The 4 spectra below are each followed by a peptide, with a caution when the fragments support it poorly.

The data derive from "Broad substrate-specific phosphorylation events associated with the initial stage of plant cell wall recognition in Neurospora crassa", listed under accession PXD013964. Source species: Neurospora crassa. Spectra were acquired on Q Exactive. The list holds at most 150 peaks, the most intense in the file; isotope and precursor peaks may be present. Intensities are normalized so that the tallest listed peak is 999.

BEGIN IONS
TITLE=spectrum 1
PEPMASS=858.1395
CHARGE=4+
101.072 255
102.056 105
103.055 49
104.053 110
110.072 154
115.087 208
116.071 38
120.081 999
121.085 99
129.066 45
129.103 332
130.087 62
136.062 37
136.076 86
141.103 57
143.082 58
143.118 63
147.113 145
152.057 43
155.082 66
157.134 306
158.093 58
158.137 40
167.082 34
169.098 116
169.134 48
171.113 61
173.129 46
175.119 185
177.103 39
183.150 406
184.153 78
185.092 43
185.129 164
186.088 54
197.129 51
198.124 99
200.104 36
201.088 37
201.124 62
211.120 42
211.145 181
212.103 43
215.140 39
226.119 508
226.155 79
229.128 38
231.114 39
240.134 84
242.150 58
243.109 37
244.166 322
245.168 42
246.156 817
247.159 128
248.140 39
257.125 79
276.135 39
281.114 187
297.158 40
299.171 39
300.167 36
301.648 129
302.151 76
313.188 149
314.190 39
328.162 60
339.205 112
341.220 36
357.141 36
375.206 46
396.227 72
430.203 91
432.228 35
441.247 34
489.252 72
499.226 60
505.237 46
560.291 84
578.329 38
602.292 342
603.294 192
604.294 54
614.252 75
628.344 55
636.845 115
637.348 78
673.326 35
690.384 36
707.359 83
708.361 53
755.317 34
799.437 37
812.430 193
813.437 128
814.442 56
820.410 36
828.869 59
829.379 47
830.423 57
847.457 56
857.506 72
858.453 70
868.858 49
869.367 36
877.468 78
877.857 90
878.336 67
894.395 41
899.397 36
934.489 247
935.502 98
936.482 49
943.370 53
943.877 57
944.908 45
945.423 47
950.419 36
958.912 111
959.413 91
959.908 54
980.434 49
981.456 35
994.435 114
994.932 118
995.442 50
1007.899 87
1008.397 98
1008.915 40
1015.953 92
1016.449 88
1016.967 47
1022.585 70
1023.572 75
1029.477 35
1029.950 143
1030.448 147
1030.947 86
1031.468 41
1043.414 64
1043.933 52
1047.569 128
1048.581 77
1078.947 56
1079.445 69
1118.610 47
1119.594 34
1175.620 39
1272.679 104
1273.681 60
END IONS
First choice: not identified

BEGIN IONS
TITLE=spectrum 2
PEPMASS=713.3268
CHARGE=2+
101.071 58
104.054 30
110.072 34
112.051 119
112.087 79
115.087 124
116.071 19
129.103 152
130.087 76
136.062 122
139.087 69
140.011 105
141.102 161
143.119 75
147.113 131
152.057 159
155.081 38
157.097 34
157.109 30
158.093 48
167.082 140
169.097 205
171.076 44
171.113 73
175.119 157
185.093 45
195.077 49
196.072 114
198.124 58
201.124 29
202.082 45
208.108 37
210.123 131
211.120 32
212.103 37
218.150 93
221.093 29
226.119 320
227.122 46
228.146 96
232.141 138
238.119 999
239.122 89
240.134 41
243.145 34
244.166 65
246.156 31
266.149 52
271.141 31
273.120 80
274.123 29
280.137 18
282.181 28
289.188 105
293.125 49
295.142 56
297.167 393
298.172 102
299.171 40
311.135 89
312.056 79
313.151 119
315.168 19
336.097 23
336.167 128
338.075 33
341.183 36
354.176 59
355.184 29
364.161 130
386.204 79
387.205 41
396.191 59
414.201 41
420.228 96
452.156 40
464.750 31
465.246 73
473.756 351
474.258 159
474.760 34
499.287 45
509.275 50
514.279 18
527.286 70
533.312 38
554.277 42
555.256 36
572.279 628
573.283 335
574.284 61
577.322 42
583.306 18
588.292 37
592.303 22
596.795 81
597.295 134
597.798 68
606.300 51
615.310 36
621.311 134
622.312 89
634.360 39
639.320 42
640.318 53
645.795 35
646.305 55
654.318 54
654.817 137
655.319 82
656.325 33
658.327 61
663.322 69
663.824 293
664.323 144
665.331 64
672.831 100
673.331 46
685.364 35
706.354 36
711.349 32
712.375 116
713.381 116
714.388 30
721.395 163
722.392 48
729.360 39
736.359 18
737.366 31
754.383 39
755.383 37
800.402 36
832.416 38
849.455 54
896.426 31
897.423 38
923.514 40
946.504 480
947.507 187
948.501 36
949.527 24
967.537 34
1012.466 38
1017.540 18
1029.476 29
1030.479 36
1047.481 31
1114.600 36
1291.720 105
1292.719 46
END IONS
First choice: GSS(ph)PAPQSTLMAAK (prob. 90%); or GS(ph)SPAPQSTLMAAK (prob. 10%)
The site of the modification is ambiguous.
Fragment matches for the first candidate: 946.504 y9, 473.756 y9²⁺, 947.507 y9 13C, 721.395 y7, 474.258 y9²⁺ 13C, 129.103 y1-H2O, 147.113 y1, 289.188 y3, 420.228 y4, 218.150 y2, 311.135 b4-H3PO4, 312.056 b3, 130.087 y1-NH3, 465.246 y9-NH3²⁺, 101.071 immonium Q, 849.455 y8, 509.275 y10²⁺, 722.392 y7 13C, 634.360 y6, 533.312 y5, 948.501 y9 13C2, 1114.600 y11, 474.760 y9²⁺ 13C2, 464.750 y9-H2O²⁺, 104.054 immonium M, 201.124 y2-NH3, 1017.540 y10

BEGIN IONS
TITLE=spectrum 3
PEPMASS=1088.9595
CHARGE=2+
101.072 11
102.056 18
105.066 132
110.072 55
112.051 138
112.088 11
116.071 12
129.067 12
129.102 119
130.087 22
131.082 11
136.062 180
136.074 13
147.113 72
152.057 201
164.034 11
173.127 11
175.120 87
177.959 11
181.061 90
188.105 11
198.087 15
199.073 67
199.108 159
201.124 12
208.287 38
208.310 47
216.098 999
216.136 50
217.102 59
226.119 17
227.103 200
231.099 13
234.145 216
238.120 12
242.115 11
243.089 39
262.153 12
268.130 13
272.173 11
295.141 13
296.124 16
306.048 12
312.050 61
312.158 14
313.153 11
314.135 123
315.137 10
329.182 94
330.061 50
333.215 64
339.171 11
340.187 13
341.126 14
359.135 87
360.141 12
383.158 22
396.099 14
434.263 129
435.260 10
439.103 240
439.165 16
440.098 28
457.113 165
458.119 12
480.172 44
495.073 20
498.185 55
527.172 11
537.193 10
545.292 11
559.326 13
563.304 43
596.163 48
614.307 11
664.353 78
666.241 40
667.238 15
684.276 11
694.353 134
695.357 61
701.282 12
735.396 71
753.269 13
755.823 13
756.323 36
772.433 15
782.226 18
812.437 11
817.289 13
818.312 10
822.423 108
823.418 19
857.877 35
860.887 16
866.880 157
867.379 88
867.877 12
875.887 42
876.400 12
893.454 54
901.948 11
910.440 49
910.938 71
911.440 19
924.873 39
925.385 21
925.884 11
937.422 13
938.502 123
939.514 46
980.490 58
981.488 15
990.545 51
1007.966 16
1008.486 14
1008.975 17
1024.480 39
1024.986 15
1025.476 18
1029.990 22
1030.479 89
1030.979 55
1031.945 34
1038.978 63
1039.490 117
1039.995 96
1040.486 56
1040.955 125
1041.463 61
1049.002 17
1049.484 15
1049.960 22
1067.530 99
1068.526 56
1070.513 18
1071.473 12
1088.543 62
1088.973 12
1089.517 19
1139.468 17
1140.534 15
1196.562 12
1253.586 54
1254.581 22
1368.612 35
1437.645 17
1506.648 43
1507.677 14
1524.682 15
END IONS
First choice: SQIPESS(ph)DGESSASATETVSK (prob. 60%); or SQIPES(ph)SDGESSASATETVSK (prob. 40%)
The site of the modification is ambiguous.
Fragment matches for the first candidate: 216.098 b2, 234.145 y2, 434.263 y4, 314.135 PES internal, 129.102 y1-H2O, 822.423 y8, 1067.530 y11, 329.182 b3, 664.353 y6, 147.113 y1, 735.396 y7, 199.073 b2-NH3, 333.215 y3, 217.102 b2 13C, 980.490 y10, 1068.526 y11 13C, 1253.586 y13, 893.454 y9, 216.136 y2-H2O, 596.163 PESS(ph)D internal, 563.304 y5, 875.887 y18-H3PO4²⁺, 924.873 y18²⁺, 1368.612 y14, 1254.581 y13 13C, 130.087 y1-NH3, 925.385 y18²⁺ 13C, 823.418 y8 13C, 102.056 immonium E, 1437.645 y15-H3PO4, 296.124 PES-H2O internal, 1524.682 y16-H3PO4, 198.087 b2-H2O, 981.488 y10 13C, 312.158 b3-NH3, 340.187 IPE internal, 1088.973 parent²⁺, 876.400 y18-H3PO4²⁺ 13C, 1196.562 y12, 925.884 y18²⁺ 13C2, 188.105 a2, 101.072 immonium Q, 545.292 y5-H2O, 435.260 y4 13C, 315.137 PES internal 13C

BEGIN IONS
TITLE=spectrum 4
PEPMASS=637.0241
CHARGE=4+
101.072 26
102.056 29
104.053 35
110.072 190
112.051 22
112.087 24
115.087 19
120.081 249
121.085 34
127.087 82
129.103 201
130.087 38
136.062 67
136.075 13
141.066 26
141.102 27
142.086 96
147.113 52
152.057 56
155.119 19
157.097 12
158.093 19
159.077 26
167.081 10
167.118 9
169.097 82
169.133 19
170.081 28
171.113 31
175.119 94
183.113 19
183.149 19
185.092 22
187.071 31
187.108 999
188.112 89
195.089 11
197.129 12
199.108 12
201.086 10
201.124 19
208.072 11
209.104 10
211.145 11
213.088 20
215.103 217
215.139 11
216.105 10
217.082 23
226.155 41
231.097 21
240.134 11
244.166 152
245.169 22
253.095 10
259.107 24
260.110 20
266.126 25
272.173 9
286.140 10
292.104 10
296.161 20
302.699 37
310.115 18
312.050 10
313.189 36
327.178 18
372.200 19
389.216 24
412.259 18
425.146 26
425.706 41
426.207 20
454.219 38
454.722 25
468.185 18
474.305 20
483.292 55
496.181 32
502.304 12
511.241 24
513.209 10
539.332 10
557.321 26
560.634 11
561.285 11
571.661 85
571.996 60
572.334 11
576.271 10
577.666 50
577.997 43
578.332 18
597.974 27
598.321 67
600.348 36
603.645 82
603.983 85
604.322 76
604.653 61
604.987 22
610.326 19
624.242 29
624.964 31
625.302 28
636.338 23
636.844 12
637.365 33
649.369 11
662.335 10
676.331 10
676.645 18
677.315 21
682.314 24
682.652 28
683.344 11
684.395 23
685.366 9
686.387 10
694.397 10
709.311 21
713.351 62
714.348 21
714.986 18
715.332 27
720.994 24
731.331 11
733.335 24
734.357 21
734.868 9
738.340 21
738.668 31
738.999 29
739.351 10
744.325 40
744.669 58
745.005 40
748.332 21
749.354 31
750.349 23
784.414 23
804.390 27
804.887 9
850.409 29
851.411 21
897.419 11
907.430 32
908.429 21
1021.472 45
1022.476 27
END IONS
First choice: not identified